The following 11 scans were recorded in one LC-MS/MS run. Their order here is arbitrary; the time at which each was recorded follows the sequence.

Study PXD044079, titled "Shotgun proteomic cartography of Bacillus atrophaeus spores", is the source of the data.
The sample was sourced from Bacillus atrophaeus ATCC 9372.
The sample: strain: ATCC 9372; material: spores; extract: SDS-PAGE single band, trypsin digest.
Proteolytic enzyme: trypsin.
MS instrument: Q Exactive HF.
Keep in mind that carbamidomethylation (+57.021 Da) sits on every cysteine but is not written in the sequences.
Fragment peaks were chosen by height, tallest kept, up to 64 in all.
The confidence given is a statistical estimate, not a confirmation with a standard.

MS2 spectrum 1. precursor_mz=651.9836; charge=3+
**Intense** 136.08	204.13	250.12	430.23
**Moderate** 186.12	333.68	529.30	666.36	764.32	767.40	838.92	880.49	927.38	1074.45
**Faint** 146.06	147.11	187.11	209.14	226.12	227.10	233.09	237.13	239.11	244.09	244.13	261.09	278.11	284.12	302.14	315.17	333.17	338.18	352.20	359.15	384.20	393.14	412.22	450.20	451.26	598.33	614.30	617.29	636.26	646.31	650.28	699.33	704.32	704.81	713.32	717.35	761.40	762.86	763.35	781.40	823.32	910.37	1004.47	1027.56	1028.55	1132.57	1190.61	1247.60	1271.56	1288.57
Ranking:
* NYDKDQYFLTHVPEGK, 0.99
Annotation: 430.23 = y4, 250.12 = a2, 204.13 = y2, 136.08 = imm Y, 767.40 = y7, 529.30 = y5, 927.38 = b7, 666.36 = y6, 838.92 = y14²⁺, 880.49 = y8, 333.68 = y6²⁺, 764.32 = b6, 186.12 = y2-H2O, 1074.45 = b8, 1027.56 = y9, 412.22 = y4-H2O, 278.11 = b2, 338.18 = int(THV), 384.20 = y7²⁺, 781.40 = y13²⁺, 227.10 = int(PE), 451.26 = int(LTHV), 239.11 = int(TH), 147.11 = y1, 284.12 = int(PEG), 717.35 = y12²⁺, 636.26 = b5, 237.13 = int(HV), 352.20 = int(LTH), 646.31 = prec-NH3³⁺, 393.14 = b3, 1190.61 = y10, 704.32 = b11-H2O²⁺, 1271.56 = b10-NH3, 763.35 = b12²⁺ iso1, 261.09 = b2-NH3, 244.13 = int(DK), 704.81 = b11-NH3²⁺, 187.11 = y2-NH3, 713.32 = b11²⁺, 244.09 = int(DQ), 333.17 = y3, 315.17 = y3-H2O, 762.86 = b12²⁺, 209.14 = int(HV-CO), 359.15 = int(DKD)
RT (min): 65.6

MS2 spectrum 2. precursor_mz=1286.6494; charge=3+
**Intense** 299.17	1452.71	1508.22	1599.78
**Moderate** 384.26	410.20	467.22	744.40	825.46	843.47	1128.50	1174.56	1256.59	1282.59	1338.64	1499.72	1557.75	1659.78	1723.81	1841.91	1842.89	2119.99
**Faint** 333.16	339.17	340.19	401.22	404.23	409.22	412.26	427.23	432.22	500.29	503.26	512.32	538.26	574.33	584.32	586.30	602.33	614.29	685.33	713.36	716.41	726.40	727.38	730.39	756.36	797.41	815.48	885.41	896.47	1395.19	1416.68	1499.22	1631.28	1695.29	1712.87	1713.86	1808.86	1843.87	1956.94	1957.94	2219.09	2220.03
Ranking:
* IQGIGAGFVPEILNTEVYDEIFPVKNEEAFEYAR, 0.99
Annotation: 1508.22 = y25²⁺, 299.17 = b3, 1452.71 = y12, 1599.78 = y13, 1723.81 = y30²⁺, 1557.75 = y26²⁺, 384.26 = a4, 843.47 = b9, 1659.78 = y28²⁺, 1841.91 = y15, 2119.99 = y17, 1499.72 = y25-NH3²⁺, 825.46 = b9-H2O, 1256.59 = y10, 1338.64 = y22²⁺, 744.40 = b8, 1128.50 = y9, 1174.56 = y19²⁺, 1957.94 = y16 iso1, 756.36 = y6, 409.22 = y3, 1713.86 = y14 iso1, 726.40 = b8-H2O, 716.41 = a8, 412.26 = b4, 1712.87 = y14, 340.19 = int(PEI), 1956.94 = y16, 1631.28 = y27²⁺, 1808.86 = y32²⁺, 727.38 = b8-NH3, 2219.09 = y18, 333.16 = int(GAGF), 685.33 = y5, 885.41 = y7, 815.48 = a9, 1395.19 = y23²⁺, 1499.22 = y25-H2O²⁺, 401.22 = int(GFVP), 538.26 = y4
RT (min): 120.9

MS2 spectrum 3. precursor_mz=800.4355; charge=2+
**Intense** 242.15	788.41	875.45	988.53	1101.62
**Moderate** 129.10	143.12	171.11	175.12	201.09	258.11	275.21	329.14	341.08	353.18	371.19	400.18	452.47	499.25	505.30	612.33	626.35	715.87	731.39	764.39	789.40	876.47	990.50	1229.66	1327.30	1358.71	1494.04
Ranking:
* VAAEQILSGPETEKK, 0.99
Annotation: 988.53 = y9, 875.45 = y8, 788.41 = y7, 1101.62 = y10, 242.15 = b3, 371.19 = b4, 129.10 = y1-H2O, 499.25 = b5, 171.11 = b2, 329.14 = int(AEQ), 1229.66 = y11, 400.18 = int(AAEQ), 201.09 = int(AE), 612.33 = b6, 731.39 = y6, 275.21 = y2, 505.30 = y4, 1358.71 = y12, 258.11 = int(EQ), 353.18 = b4-H2O, 143.12 = a2
RT (min): 53.4

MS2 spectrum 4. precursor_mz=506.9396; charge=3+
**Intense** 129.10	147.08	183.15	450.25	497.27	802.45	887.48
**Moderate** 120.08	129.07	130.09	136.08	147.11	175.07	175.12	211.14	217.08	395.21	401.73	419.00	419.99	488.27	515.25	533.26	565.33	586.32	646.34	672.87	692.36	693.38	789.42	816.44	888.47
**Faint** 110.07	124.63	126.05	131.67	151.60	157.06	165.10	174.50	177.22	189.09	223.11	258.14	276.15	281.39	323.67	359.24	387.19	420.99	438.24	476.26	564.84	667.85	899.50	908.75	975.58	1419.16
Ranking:
* SSSELKAGLLQEEK, 0.99
Annotation: 129.10 = y1-H2O, 887.48 = y8, 147.08 = a2, 672.87 = y12²⁺, 147.11 = y1, 816.44 = y7, 646.34 = y5, 175.07 = b2, 533.26 = y4, 130.09 = y1-NH3, 515.25 = y4-H2O, 157.06 = b2-H2O, 258.14 = y2-H2O, 564.84 = y10²⁺, 387.19 = y3-H2O, 323.67 = y5²⁺, 276.15 = y2
RT (min): 50.5

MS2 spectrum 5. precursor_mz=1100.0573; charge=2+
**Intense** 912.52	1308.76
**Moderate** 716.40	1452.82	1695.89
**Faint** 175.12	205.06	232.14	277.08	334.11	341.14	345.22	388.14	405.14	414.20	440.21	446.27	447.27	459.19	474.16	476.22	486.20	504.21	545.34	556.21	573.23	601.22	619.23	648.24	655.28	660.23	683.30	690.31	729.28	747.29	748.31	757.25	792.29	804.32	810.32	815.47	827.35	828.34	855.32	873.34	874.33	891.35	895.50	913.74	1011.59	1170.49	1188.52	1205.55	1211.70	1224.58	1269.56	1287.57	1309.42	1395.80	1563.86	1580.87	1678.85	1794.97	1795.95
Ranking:
* GM(+15.99)EAVDQGSPISVPVGNVTLGR, 0.99
Annotation: 912.52 = y9, 1308.76 = y13, 1452.82 = y15, 1695.89 = y17, 716.40 = y7, 405.14 = b4, 1580.87 = y16, 1395.80 = y14, 1011.59 = y10, 446.27 = y4, 232.14 = y2, 504.21 = b5, 334.11 = b3, 205.06 = b2, 891.35 = b9, 873.34 = b9-H2O, 345.22 = y3, 827.35 = b9-CH4SO, 440.21 = b5-CH4SO, 619.23 = b6, 747.29 = b7, 341.14 = b4-CH4SO, 476.22 = a5, 895.50 = y9-NH3, 1287.57 = b13, 1563.86 = y16-NH3, 1269.56 = b13-H2O, 545.34 = y5, 729.28 = b7-H2O, 1794.97 = y18, 804.32 = b8, 601.22 = b6-H2O, 175.12 = y1, 683.30 = b7-CH4SO, 486.20 = b5-H2O, 1211.70 = y12, 1678.85 = y17-NH3, 815.47 = y8, 1188.52 = b12, 388.14 = int(DQGS), 414.20 = int(AVDQ), 277.08 = int(M(+15.99)E)
RT (min): 101.1

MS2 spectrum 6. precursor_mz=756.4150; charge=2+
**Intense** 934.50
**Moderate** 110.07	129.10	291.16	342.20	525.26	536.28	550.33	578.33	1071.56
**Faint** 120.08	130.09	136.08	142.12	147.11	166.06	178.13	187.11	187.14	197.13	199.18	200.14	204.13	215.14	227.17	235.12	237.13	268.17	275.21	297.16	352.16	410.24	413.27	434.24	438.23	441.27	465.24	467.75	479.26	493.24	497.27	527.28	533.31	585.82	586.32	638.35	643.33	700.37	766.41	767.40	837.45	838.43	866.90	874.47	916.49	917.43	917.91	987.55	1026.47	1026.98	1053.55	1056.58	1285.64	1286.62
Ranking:
* LLDVHPAGAISFSGK, 0.99
Annotation: 934.50 = y10, 578.33 = b5, 342.20 = b3, 550.33 = a5, 110.07 = imm H, 129.10 = y1-H2O, 1071.56 = y11, 291.16 = y3, 536.28 = y11²⁺, 525.26 = y5, 837.45 = y9, 120.08 = imm F, 147.11 = y1, 237.13 = int(VH), 766.41 = y8, 204.13 = y2, 527.28 = y11-H2O²⁺, 413.27 = a4, 916.49 = y10-H2O, 199.18 = a2, 643.33 = y13²⁺, 227.17 = b2, 130.09 = y1-NH3, 441.27 = b4, 874.47 = b9, 352.16 = int(DVH), 467.75 = y10²⁺, 987.55 = b10, 438.23 = y4, 1053.55 = y11-H2O, 1285.64 = y13, 465.24 = int(LDVH), 297.16 = int(PAGA), 1056.58 = b11-H2O, 235.12 = int(HP), 638.35 = y6, 497.27 = int(PAGAIS), 187.11 = y2-NH3, 410.24 = int(PAGAI), 586.32 = y12²⁺ iso1, 585.82 = y12²⁺
RT (min): 80.5

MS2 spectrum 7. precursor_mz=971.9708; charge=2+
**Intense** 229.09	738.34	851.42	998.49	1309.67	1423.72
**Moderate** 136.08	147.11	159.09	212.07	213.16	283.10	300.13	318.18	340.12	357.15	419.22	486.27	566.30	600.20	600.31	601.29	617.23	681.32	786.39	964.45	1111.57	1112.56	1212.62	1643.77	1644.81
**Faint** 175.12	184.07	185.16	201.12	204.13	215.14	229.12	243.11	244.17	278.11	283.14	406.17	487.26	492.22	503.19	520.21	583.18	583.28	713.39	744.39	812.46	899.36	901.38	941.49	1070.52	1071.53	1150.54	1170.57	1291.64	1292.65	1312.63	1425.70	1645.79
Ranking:
* NNAGYNPTLFLGDFTGNK, 0.99
Annotation: 1309.67 = y12, 998.49 = y9, 229.09 = b2, 851.42 = y8, 738.34 = y7, 1423.72 = y13, 300.13 = b3, 136.08 = imm Y, 1111.57 = y10, 357.15 = b4, 566.30 = y5, 340.12 = b4-NH3, 283.10 = b3-NH3, 212.07 = b2-NH3, 318.18 = y3, 147.11 = y1, 681.32 = y6, 419.22 = y4, 1212.62 = y11, 617.23 = b6-NH3, 406.17 = int(NAGY), 520.21 = b5, 1292.65 = y12-NH3, 278.11 = int(YN), 503.19 = b5-NH3, 243.11 = int(NAG), 215.14 = int(TL)
Probably mixed in: MQNNINGEWVDSTGAEVEEVINPANGK (3+), giving 204.13 = y2, 486.27 = y5, 600.31 = y6, 713.39 = y7, 812.46 = y8, 901.38 = b8
RT (min): 111.5

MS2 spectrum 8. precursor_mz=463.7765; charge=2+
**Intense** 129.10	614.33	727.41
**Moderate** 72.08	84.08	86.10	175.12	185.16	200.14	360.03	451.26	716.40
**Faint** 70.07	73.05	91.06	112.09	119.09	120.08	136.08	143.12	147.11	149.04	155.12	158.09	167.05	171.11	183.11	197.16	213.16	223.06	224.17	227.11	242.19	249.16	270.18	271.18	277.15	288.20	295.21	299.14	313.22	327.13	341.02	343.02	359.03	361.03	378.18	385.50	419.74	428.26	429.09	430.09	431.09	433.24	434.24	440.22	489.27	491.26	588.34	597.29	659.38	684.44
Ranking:
* AKLYYLR, 0.99
Annotation: 727.41 = y5, 614.33 = y4, 200.14 = b2, 84.08 = imm K-NH3, 86.10 = imm L/I, 175.12 = y1, 451.26 = y3, 313.22 = b3, 428.26 = y6²⁺, 295.21 = b3-H2O, 183.11 = b2-NH3, 271.18 = y2-NH3, 434.24 = y3-NH3, 136.08 = imm Y, 288.20 = y2, 277.15 = int(LY), 419.74 = y6-NH3²⁺, 440.22 = int(LYY), 249.16 = int(LY-CO), 112.09 = imm R-NH3, 158.09 = y1-NH3, 242.19 = int(KL)
RT (min): 44.0

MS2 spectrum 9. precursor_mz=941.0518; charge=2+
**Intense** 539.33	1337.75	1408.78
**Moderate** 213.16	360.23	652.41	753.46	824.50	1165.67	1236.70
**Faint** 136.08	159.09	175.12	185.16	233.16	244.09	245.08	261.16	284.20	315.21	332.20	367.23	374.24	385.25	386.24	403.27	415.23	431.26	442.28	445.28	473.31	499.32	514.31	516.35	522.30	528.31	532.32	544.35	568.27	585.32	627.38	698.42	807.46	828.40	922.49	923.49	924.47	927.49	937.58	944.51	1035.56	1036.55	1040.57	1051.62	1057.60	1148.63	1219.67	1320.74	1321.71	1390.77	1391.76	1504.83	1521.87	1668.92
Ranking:
* VLFIATANNLATIPGPLR, 0.99
Annotation: 539.33 = y5, 1337.75 = y13, 1408.78 = y14, 1165.67 = y11, 824.50 = y8, 360.23 = b3, 213.16 = b2, 1236.70 = y12, 753.46 = y7, 652.41 = y6, 1051.62 = y10, 233.16 = int(LF-CO), 185.16 = a2, 937.58 = y9, 261.16 = int(LF), 1391.76 = y14-NH3, 1521.87 = y15, 522.30 = y5-NH3, 175.12 = y1, 332.20 = int(FIA), 1057.60 = b10, 1390.77 = y14-H2O, 473.31 = b4, 374.24 = int(LFI), 698.42 = b7-H2O, 627.38 = b6-H2O, 544.35 = b5, 445.28 = int(LFIA), 442.28 = y4, 927.49 = b9-NH3, 1219.67 = y12-NH3, 385.25 = y3, 944.51 = b9, 1148.63 = y11-NH3, 1040.57 = b10-NH3, 516.35 = a5, 1504.83 = y15-NH3
RT (min): 113.8

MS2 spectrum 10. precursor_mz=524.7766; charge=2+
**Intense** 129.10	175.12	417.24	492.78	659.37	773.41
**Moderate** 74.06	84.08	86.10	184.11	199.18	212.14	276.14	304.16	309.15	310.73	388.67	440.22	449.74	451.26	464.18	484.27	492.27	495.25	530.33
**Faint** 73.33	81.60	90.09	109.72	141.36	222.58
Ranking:
* M(+15.99)KNEIIER, 0.99
Annotation: 773.41 = y6, 175.12 = y1, 492.78 = prec-CH4SO²⁺, 659.37 = y5, 417.24 = y3, 212.14 = b2-CH4SO, 530.33 = y4, 276.14 = b2, 86.10 = imm L/I, 84.08 = imm K-NH3, 451.26 = y7²⁺, 304.16 = y2
RT (min): 20.9

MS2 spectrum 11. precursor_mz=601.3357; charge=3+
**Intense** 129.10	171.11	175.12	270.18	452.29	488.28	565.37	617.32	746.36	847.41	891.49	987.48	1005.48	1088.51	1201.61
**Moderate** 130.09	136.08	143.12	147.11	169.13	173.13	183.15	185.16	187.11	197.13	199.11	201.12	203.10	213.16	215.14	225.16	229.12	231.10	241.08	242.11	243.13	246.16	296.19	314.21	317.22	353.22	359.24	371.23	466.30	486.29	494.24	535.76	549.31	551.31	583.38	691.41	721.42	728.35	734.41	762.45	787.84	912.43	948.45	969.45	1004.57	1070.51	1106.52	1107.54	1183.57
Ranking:
* IGVLTVLTGTTEEEIAR, 0.99
Annotation: 617.32 = y5, 746.36 = y6, 847.41 = y7, 1005.48 = y9, 171.11 = b2, 488.28 = y4, 270.18 = b3, 175.12 = y1, 1088.51 = y10-H2O, 1201.61 = y11-H2O, 987.48 = y9-H2O, 565.37 = b6-H2O, 201.12 = int(TV), 359.24 = y3, 246.16 = y2, 1106.52 = y10, 143.12 = a2, 173.13 = int(TV-CO), 296.19 = int(VLT-H2O), 948.45 = y8, 215.14 = int(LT), 314.21 = int(VLT), 243.13 = int(EI), 197.13 = int(LT-H2O), 494.24 = y9-H2O²⁺, 371.23 = int(GVLT), 466.30 = b5-H2O, 185.16 = int(VL-CO), 213.16 = int(VL), 583.38 = b6, 203.10 = int(TT), 728.35 = y6-H2O, 231.10 = int(TE)
RT (min): 112.2